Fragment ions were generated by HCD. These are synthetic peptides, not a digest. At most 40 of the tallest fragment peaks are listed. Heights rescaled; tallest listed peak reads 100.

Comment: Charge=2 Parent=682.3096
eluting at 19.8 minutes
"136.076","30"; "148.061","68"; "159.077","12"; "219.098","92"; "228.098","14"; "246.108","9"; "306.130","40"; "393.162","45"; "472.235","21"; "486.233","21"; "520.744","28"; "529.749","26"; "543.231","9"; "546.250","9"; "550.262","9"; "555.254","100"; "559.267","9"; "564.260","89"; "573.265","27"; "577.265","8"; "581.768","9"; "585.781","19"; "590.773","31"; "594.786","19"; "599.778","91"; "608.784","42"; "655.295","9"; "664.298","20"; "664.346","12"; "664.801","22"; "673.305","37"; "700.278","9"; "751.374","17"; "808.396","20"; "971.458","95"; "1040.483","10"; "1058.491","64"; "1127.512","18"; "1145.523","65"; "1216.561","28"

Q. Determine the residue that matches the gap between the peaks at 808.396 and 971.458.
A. A gap of 163.062 fits tyrosine (Y), residue mass 163.063.

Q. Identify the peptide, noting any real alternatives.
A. LGSRYSSGYSSAE (confidence 0.99)

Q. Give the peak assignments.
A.
Imm-Y 136.076
y1 148.061
internal SA 159.077
y2 219.098
internal SSA-H2O 228.098
internal SSA 246.108
y3 306.130
y4 393.162
b9 2+ 486.233
b10-H2O 2+ 520.744
b10 2+ 529.749
b11-H2O 2+ 564.260
b11 2+ 573.265
b12-H2O 2+ 599.778
b12 2+ 608.784
b6 664.346
p-H2O 2+ 673.305
y7 700.278
b7 751.374
b8 808.396
b9 971.458
b10-H2O 1040.483
b10 1058.491
b11-H2O 1127.512
b11 1145.523
b12 1216.561